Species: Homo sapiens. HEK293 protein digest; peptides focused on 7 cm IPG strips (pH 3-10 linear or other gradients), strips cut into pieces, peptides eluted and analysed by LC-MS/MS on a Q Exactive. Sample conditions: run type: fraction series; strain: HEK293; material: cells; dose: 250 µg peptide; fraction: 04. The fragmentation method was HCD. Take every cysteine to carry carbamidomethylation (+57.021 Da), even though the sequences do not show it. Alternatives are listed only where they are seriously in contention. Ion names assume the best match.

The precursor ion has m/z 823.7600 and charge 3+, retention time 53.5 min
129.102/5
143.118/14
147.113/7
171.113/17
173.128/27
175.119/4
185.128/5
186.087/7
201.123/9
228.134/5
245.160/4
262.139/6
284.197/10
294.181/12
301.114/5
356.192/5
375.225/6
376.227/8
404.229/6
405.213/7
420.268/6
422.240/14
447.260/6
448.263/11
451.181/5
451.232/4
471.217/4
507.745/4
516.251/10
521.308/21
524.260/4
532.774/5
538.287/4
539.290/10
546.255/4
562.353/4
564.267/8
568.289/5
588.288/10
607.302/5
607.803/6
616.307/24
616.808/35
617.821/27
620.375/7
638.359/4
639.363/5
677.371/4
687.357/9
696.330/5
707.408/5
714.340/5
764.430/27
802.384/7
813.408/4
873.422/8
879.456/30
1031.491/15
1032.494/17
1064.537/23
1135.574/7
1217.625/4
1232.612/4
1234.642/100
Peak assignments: 147.113 = y1; 294.181 = y2; 422.240 = y3; 521.308 = y4; 620.375 = y5; 707.408 = y6; 764.430 = y7; 879.456 = y8; 1064.537 = y10; 532.774 = y10(2+); 1135.574 = y11; 568.289 = y11(2+); 1234.642 = y12; 617.821 = y12(2+); 171.113 = b1; 129.102 = y1-18; 404.229 = y3-18; 405.213 = y3-17; 524.260 = y10-17(2+); 1217.625 = b10-18; 873.422 = b16-17(2+); 143.118 = a1; 186.087 = int. GQ; 228.134 = int. IN; 301.114 = int. GQD; 356.192 = int. VAGQ
ID: [Acetyl]-KTENDHINLKVAGQDGSVVQFK (0.99)
Mods: acetylation on the N-terminus
Monoisotopic mass: 2468.2660 Da
Precursor error: -3.1 ppm
Explained intensity: 54%
Protein: Small ubiquitin-related modifier 3 (SUMO3, P55854)
Location: 11-32
Neutral mass: 2468.258 Da
Order not shown by the fragments: T2-K10, G13-Q14